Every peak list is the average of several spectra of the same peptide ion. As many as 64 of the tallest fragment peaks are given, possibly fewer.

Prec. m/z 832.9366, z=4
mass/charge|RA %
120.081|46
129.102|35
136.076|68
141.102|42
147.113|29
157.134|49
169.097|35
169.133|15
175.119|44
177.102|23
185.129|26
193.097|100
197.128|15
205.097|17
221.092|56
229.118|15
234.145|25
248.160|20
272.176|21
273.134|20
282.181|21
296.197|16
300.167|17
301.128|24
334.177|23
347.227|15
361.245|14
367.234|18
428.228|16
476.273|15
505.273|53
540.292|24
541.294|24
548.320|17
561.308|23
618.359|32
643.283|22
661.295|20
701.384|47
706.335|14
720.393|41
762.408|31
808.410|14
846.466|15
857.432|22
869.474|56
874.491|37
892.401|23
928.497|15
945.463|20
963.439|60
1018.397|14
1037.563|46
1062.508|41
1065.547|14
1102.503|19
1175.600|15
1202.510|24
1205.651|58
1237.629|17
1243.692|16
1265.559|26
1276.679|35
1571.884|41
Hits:
1. KQYAPM[+15.9949]SVAQQSLVLFAAERGYLADVELSK (toss-up, 60%)
Matched peaks:
- b2-H2O++, 120.081
- y1-H2O, 129.102
- Imm-Y, 136.076
- y1, 147.113
- y2, 234.145
- y3, 347.227
- y4, 476.273
- y8, 874.491
- b9-CH4SO, 928.497
- y9, 1037.563

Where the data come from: The sample analysed here came from Escherichia coli. The fragments were produced by HCD.